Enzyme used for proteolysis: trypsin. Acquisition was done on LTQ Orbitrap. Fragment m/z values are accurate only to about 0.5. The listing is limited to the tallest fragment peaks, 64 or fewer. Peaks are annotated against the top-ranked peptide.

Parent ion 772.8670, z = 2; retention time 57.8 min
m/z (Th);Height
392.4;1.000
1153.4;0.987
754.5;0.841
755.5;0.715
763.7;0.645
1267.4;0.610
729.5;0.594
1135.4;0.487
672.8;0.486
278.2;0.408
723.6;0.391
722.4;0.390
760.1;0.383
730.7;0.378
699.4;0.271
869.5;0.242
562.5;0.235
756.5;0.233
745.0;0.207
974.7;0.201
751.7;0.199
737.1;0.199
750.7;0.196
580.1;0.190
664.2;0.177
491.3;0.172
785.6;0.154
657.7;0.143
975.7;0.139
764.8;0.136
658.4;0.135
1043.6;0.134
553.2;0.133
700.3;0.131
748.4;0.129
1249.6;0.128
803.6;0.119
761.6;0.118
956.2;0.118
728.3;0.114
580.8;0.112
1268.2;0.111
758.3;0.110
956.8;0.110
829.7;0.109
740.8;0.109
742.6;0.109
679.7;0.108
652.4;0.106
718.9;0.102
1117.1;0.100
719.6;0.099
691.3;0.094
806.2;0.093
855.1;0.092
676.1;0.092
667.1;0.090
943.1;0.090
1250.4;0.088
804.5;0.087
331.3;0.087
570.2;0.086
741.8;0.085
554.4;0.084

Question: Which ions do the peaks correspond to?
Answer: y2 +PR(+6.02) (278.2), y3 +N (392.4), y4 +V (491.3), y5 +A (562.5), y6 +C(+57.02) (722.4), y7 +F (869.5), y9 +SS (1043.6), y10(2+) +D (580.1), y11(2+) +W (672.8), y12(2+) +T (723.6), b10 (1153.4), b11 +N (1267.4), b6-18 (658.4), b11-18 (1249.6), prec-18(2+) (763.7), b11-18 13C (1250.4)

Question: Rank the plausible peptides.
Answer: VTWDSSFC(+57.02)AVNPR(+6.02)
Conf.: 99%

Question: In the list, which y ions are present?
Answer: y2, y3, y4, y5, y6, y7, y9, y10, y11 and y12.

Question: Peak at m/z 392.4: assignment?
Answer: What appears at m/z 392.4 is y3, namely the last 3 residues (NPR), charge 1+.